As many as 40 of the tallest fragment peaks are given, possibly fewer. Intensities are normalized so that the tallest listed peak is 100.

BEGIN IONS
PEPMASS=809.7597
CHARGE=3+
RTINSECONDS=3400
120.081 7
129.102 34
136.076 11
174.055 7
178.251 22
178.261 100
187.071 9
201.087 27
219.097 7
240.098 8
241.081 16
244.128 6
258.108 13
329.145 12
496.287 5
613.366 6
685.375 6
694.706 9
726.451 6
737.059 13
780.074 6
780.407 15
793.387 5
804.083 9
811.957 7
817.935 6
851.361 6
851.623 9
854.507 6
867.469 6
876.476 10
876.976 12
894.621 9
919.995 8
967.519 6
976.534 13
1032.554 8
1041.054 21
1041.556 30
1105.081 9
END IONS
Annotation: 219.097 (y2 +EA), 187.071 (b2 +AD), 613.366 (b6), 726.451 (b7 +I), 854.507 (b8 +Q), 496.287 (b9²⁺ +H), 811.957 (b14²⁺), 876.476 (b15²⁺ +E), 919.995 (b16²⁺ +S), 976.534 (b17²⁺ +L), 1041.054 (b18²⁺ +E), 1105.081 (b19²⁺ +Q), 201.087 (y2-H2O), 329.145 (y3-H2O), 867.469 (b15-H2O²⁺), 967.519 (b17-H2O²⁺), 804.083 (prec-NH3³⁺), 120.081 (imm. F), 876.976 (b15²⁺ iso1), 1041.556 (b18²⁺ iso1)
Best match: ADKKAVIQHFQEKVESLEQEA [near certain]
Formula: C106H171N29O36 | Mass error: +5.4 ppm | Intensity explained: 41% | Bond coverage: 11 of 20 | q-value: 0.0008 | Source protein: Amyloid-beta precursor protein (APP, P05067) | Location: 426-446 | Protein's organism: Homo sapiens | Measured neutral mass: 2426.257 Da | Stretches of unproven order: A1-D2, K3-V6, F10-V14, E20-A21

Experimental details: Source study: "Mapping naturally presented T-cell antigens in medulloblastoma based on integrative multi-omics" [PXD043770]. The biological source of the sample is Homo sapiens. Experimental condition: material: brain tumor tissue; clinical group: medulloblastoma; extract: HLA class II immunoprecipitation (Tü39 and L243). Protease digestion: not performed. Precursors were fragmented using HCD; instrument: Orbitrap Fusion Lumos.